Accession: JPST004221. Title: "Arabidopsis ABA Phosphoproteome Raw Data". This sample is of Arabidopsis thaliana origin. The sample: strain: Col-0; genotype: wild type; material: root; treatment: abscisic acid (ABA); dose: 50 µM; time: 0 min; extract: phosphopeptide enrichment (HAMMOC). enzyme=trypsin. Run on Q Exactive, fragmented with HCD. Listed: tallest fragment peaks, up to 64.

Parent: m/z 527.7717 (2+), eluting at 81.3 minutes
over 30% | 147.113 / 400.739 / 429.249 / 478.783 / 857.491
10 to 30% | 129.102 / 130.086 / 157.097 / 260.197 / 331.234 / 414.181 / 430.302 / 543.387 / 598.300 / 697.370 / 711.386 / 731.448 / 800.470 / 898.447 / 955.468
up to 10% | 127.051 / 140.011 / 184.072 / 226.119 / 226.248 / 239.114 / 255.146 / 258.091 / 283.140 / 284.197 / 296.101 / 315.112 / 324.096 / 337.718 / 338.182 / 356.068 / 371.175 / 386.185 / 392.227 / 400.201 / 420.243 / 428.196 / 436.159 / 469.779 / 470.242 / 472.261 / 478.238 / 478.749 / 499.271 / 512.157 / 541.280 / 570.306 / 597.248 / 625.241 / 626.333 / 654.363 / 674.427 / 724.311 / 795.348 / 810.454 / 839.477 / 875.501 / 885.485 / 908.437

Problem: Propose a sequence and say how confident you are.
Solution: {"VGS[+79.9663]GMIVAIK": 0.99}

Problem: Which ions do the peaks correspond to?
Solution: {"129.102": "a2", "130.086": "y1-NH3", "147.113": "y1", "157.097": "b2", "226.119": "b3-H3PO4", "260.197": "y2", "283.140": "b4-H3PO4", "284.197": "IVA internal", "296.101": "a3", "324.096": "b3", "331.234": "y3", "337.718": "y6^2+", "356.068": "S[+79.9663]GM internal", "400.739": "y8-H3PO4^2+", "414.181": "b5-H3PO4", "429.249": "y9-H3PO4^2+", "430.302": "y4", "478.238": "y9^2+", "478.783": "prec-H3PO4^2+", "512.157": "b5", "543.387": "y5", "597.248": "a6", "625.241": "b6", "626.333": "b7-H3PO4", "674.427": "y6", "697.370": "b8-H3PO4", "724.311": "b7", "731.448": "y7", "795.348": "b8", "800.470": "y8-H3PO4", "810.454": "b9-H3PO4", "857.491": "y9-H3PO4", "898.447": "y8", "908.437": "b9", "955.468": "y9"}

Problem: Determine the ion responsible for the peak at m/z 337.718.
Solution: The ion y6^2+ accounts for m/z 337.718: the last 6 residues (MIVAIK), charge 2+.

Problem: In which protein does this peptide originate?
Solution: Probable serine/threonine-protein kinase CST (CST, P27450), residues 115 to 124; the same sequence is also encoded elsewhere (other genes: 1).

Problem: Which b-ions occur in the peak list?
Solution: b2, b3, b5, b6, b7, b8 and b9.

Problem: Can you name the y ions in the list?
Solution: y1, y2, y3, y4, y5, y6, y7, y8 and y9.